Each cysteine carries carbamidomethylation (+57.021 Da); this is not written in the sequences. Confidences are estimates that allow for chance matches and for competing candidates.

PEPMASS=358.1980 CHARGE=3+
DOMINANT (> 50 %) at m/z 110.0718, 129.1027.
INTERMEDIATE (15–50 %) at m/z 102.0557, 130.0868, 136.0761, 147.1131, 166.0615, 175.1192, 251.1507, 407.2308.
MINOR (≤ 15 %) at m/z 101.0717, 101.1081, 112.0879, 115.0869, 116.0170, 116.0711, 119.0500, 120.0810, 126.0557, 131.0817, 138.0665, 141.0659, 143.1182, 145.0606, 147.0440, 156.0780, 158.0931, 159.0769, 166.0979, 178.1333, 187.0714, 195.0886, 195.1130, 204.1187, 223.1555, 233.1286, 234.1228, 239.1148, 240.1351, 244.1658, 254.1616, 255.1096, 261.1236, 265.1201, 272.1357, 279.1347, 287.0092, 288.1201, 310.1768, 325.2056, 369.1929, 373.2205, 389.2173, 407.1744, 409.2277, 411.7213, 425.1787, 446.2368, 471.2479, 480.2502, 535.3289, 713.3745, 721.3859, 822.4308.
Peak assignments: -
Candidate: unassigned

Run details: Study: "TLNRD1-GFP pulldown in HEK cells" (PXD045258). Sample from Homo sapiens. Experimental condition: strain: HEK293T; material: cell lysate; genotype: transient expression of GFP; treatment: GFP bait (control); medium: DMEM with 10% fetal bovine serum; extract: GFP-Trap pulldown. The proteins had been digested by trypsin. The fragmentation method was HCD, and the measurements were made on Orbitrap Fusion Lumos.